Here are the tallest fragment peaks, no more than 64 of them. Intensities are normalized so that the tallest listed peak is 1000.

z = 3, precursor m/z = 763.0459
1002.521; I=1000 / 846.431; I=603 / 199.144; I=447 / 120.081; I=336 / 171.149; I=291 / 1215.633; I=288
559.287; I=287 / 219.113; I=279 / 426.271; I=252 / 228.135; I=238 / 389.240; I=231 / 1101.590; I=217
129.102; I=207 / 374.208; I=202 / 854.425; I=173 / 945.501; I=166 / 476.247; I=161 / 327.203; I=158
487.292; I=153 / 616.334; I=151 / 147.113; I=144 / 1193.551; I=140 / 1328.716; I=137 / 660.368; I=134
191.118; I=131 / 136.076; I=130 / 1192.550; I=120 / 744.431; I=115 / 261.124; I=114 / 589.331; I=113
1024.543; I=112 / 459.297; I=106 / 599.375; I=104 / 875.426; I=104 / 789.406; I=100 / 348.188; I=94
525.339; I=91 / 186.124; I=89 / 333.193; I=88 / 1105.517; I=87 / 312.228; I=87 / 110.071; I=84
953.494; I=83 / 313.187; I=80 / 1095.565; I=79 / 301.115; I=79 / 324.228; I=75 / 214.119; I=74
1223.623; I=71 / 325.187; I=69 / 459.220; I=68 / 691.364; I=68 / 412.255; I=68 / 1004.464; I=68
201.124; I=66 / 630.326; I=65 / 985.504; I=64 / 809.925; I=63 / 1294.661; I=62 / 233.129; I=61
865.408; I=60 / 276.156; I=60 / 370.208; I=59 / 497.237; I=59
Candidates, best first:
1. FN(+0.98)GVSYPVQAGAAAVYTEEGKK, probability 85%
Molecular formula: C103H155N25O34 | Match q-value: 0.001 | Measured neutral mass: 2286.116 Da
What each peak is:
F immonium: 120.08
y1-H2O: 129.10
Y immonium: 136.08
y1: 147.11
y6: 691.36
y16 2+: 809.93
y7: 854.43
b8: 865.41
y8: 953.49
y10: 1095.57
y12: 1223.62
y13: 1294.66

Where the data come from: Proteolytic enzyme: trypsin. Acquisition details: instrument Orbitrap Exploris 480, fragmentation HCD.